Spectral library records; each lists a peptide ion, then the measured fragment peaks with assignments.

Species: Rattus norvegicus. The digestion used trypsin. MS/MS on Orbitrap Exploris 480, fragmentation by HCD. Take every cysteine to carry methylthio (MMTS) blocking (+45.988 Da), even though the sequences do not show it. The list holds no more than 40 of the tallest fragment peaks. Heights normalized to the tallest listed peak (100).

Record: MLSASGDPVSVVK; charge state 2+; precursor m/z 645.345
- (120.081,3%)
- (129.102,3%) <y1-H2O>
- (131.081,7%) <internal SA-CO>
- (136.076,4%)
- (147.113,7%) <y1>
- (159.076,8%) <internal SA>
- (172.115,14%)
- (201.124,4%) <internal LS>
- (207.113,2%)
- (217.137,100%) <a2>
- (245.132,33%) <b2>
- (246.182,4%) <y2>
- (254.151,3%)
- (260.088,2%) <internal SGD>
- (314.152,9%) <b3-H2O>
- (332.163,12%) <b3>
- (345.249,3%) <y3>
- (382.140,3%)
- (383.230,2%) <internal PVSV>
- (385.191,4%) <b4-H2O>
- (418.158,3%)
- (432.281,8%) <y4>
- (448.275,3%)
- (482.296,3%) <internal PVSVV>
- (514.279,8%) <y11-H2O 2+>
- (614.279,3%)
- (624.299,3%)
- (628.403,41%) <y6>
- (636.340,3%) <p-H2O 2+>
- (642.316,3%)
- (743.438,4%)
- (782.377,3%)
- (800.454,21%) <y8>
- (801.445,6%)
- (887.483,36%) <y9>
- (958.520,18%) <y10>
- (1005.501,2%)
- (1027.544,5%) <y11-H2O>
- (1045.552,78%) <y11>
- (1158.638,6%) <y12>
Conf.: confident, 99%